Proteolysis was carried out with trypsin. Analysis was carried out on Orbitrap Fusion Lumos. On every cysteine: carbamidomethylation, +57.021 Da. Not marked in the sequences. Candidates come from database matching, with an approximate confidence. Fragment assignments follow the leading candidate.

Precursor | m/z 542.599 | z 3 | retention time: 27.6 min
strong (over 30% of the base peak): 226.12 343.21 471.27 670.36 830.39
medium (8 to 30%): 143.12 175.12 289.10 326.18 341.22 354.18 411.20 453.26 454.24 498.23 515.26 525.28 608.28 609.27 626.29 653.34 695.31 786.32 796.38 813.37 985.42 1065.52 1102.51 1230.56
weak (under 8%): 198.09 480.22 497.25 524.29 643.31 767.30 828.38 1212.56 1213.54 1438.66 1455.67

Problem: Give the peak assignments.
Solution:
343.21: y3
830.39: y7
670.36: y6
471.27: y4
226.12: internal PQ
626.29: internal PQQGSQ
354.18: internal PQQ
326.18: y3-NH3
653.34: y6-NH3
175.12: y1
813.37: y7-NH3
454.24: y4-NH3
143.12: a2
1230.56: y11
498.23: internal PQQGS
1102.51: y10
289.10: internal QC
411.20: internal PQQG
453.26: y4-H2O
525.28: y5-NH3
1455.67: y13
1212.56: y11-H2O
1438.66: y13-NH3
1213.54: y11-NH3
524.29: b5

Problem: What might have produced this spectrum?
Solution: VAPQQGSQCQAQPAR
Reliability: 0.99

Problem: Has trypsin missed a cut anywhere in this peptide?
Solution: No.